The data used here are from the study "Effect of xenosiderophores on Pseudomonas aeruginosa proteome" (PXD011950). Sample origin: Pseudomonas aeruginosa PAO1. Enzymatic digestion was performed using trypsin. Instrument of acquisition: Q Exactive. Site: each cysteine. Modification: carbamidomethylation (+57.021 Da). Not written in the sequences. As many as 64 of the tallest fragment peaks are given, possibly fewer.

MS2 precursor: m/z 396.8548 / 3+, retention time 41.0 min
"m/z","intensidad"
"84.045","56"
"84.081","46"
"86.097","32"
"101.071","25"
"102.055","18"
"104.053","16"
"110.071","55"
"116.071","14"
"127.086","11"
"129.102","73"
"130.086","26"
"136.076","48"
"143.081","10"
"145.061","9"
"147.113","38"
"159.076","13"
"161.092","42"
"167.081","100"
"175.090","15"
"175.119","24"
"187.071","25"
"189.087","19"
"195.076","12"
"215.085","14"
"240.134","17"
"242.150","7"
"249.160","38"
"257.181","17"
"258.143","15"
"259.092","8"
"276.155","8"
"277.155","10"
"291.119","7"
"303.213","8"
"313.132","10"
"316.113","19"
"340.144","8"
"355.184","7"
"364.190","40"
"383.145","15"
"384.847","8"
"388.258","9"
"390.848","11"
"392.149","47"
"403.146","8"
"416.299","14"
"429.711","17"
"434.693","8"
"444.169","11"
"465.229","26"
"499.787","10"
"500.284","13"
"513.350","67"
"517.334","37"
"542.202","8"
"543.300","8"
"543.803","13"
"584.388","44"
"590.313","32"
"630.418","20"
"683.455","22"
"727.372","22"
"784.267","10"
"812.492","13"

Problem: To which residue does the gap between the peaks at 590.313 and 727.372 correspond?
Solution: The spacing comes out at 137.059. That corresponds to histidine (H), residue mass 137.059.

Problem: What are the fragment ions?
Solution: 84.045 (imm Q-NH3); 84.081 (imm K-NH3); 86.097 (imm L/I); 101.071 (a1); 104.053 (imm M); 110.071 (imm H); 129.102 (y1-H2O); 130.086 (y1-NH3); 147.113 (y1); 258.143 (y2-NH3); 291.119 (b5-H2O²⁺); 313.132 (b3-H2O); 340.144 (internal AMH); 355.184 (y6-H2O²⁺); 364.190 (y6²⁺); 388.258 (y3); 390.848 (p-H2O³⁺); 392.149 (b7-H2O²⁺); 429.711 (y7²⁺); 444.169 (b4-H2O); 465.229 (y8²⁺); 590.313 (y5); 727.372 (y6); 784.267 (b7-NH3)

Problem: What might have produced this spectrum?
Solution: QMAMHSDLQK
Est. probability: 99%
Alternative assignments: -
Probable co-eluting peptide: TSGEEVAPLKR (3+), giving 175.119 (y1); 189.087 (b2); 303.213 (y2); 416.299 (y3); 513.350 (y4); 584.388 (y5); 683.455 (y6)